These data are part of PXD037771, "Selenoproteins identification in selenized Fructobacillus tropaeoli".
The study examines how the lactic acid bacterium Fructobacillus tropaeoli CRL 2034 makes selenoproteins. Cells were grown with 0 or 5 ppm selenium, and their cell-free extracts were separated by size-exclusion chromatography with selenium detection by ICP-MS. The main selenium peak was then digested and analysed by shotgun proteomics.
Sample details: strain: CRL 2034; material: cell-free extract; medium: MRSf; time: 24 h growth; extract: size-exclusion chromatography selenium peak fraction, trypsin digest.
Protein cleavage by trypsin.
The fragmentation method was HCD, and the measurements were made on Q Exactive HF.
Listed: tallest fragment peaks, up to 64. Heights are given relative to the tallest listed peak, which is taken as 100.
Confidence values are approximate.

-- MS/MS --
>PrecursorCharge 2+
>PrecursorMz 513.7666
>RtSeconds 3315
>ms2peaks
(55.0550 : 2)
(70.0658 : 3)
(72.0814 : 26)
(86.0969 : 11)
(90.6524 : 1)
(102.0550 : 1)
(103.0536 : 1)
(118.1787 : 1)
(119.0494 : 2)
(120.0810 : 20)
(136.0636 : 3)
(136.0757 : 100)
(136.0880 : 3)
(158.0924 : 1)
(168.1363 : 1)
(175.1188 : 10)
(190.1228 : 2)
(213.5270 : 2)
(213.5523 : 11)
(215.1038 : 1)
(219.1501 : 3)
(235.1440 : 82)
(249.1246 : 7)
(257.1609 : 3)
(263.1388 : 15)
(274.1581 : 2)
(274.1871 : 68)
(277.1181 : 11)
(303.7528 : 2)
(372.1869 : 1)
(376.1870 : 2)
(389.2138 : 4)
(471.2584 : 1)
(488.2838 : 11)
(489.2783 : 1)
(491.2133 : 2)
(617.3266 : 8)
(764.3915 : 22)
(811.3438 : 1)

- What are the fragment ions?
  175.1188 is y1 +R; 274.1871 is y2 +V; 389.2138 is y3 +D; 488.2838 is y4 +V; 617.3266 is y5 +E; 764.3915 is y6 +F; 263.1388 is b2 +YV; 158.0924 is y1-NH3; 257.1609 is y2-NH3; 372.1869 is y3-NH3; 471.2584 is y4-NH3; 235.1440 is a2; 215.1038 is internal VD; 249.1246 is internal FE-CO; 277.1181 is internal FE; 376.1870 is internal VFE; 491.2133 is internal FEVD; 72.0814 is imm V; 102.0550 is imm E; 120.0810 is imm F; 136.0757 is imm Y

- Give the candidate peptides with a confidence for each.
  YVFEVDVR (99%)

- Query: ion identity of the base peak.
  At m/z 136.0757 the ion is imm Y, which denotes the immonium ion of tyrosine.